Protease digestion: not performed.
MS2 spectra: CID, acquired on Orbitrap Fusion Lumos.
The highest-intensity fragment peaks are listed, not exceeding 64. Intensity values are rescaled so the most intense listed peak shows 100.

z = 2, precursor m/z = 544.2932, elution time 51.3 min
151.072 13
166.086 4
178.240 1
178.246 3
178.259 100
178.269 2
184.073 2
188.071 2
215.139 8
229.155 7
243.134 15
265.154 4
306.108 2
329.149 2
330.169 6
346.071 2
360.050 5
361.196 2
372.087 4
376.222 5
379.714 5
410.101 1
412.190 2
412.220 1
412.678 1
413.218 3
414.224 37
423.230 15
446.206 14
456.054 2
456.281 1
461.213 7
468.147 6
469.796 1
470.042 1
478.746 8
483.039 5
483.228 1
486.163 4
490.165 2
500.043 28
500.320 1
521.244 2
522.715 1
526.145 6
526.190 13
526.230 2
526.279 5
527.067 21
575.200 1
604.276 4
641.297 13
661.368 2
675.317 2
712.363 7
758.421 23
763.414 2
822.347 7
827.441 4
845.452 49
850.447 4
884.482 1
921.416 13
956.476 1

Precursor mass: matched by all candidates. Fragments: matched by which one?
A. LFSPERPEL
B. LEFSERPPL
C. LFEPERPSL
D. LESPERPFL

D = LESPERPFL.

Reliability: 0.99
Interpreted peaks:
215.139: a2
243.134: b2
330.169: b3
376.222: y3
379.714: y6^2+
414.224: y7-H2O^2+
423.230: y7^2+
478.746: b8^2+
661.368: y5
712.363: b6
758.421: y6
827.441: y7-H2O
845.452: y7
956.476: b8